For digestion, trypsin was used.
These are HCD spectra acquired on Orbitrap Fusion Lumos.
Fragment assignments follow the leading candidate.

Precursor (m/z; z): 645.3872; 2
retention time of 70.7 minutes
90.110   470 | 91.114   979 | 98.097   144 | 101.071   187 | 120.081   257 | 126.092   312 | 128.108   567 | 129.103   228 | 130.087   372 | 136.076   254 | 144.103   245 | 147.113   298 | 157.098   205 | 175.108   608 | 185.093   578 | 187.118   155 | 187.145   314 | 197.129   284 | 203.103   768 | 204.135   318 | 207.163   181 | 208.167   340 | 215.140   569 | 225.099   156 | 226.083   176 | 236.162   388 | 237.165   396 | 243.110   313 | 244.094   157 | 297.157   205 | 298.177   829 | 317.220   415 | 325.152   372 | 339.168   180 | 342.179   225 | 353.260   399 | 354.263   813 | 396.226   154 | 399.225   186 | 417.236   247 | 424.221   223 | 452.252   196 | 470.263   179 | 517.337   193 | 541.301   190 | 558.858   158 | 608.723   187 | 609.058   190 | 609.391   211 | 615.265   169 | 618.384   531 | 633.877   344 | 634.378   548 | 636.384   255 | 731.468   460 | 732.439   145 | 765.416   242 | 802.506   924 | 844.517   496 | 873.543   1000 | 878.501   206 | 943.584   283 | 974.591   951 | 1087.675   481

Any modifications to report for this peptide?
Negative.

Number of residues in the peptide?
The peptide is 13 residues long.

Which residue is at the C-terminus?
K, lysine.

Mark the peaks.
y1-18 (129.10) | y1-17 (130.09) | y1 (147.11) | a2 (175.11) | b2-18 (185.09) | TL-28 internal (187.15) | TL-18 internal (197.13) | b2 (203.10) | y2 (204.14) | TL internal (215.14) | b3-18 (298.18) | y3 (317.22) | b4-18 (399.23) | b4 (417.24) | b5-18 (470.26) | y5 (517.34) | b6-18 (541.30) | y6 (618.38) | precursor-18(2+) (636.38) | y7 (731.47) | y8 (802.51) | y9 (873.54) | y10 (974.59) | y11 (1087.68)

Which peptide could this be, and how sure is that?
  TTLTAAITTVLGK, confident

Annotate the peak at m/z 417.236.
m/z 417.236: b4, the first 4 residues (TTLT), charge 1+.

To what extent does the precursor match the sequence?
Since the calculated m/z is 645.3874, the error works out to -0.3 ppm.